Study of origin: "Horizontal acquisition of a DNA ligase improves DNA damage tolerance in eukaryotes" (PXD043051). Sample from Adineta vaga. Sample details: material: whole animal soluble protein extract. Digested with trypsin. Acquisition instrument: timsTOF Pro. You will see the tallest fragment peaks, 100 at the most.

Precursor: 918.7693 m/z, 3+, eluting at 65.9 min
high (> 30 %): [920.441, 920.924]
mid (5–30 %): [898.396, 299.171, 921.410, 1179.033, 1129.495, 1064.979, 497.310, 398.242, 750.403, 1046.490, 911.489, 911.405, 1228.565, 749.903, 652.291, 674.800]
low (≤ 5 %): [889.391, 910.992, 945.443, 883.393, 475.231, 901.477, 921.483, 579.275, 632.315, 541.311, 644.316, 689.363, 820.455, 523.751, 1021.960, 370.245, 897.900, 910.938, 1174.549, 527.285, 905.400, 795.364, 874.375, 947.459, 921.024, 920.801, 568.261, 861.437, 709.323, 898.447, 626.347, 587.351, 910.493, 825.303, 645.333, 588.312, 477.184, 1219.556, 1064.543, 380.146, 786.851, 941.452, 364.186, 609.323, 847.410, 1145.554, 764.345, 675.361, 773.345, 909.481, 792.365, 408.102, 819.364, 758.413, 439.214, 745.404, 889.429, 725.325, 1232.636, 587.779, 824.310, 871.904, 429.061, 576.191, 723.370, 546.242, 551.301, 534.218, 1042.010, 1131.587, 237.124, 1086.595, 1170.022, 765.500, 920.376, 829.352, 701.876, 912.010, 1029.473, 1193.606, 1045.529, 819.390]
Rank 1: GLQVVESC[Carbamidomethyl]C[Carbamidomethyl]SVTFLQTGDTMHSVAK
Confidence: 99%
Molecular formula: C115H188N32O40S3
Precursor error: +1.4 ppm
Share of listed intensity explained: 24%
Backbone bonds with an ion: 12 of 24
Observed mass: 2753.286 Da
Residues the ladder does not order: G1-Q3, S7-C8, S10-V11, T12-F13, G17-M20, H21-K25
Peaks accounted for: 541.311 -> y5; 945.443 -> y9; 1046.490 -> y10 +T; 523.751 -> y10^2+; 1174.549 -> y11 +Q; 587.779 -> y11^2+; 644.316 -> y12^2+ +L; 861.437 -> y16^2+; 941.452 -> y17^2+ +C[Carbamidomethyl]; 1064.979 -> y19^2+ +SC[Carbamidomethyl]; 1129.495 -> y20^2+ +E; 1179.033 -> y21^2+ +V; 1228.565 -> y22^2+ +V; 299.171 -> b3 +GLQ; 398.242 -> b4 +V; 497.310 -> b5 +V; 626.347 -> b6 +E; 1219.556 -> b11; 1029.473 -> y10-NH3; 579.275 -> y11-NH3^2+; 1170.022 -> y21-H2O^2+; 609.323 -> b6-NH3; 370.245 -> a4; 408.102 -> SC[Carbamidomethyl]C[Carbamidomethyl] internal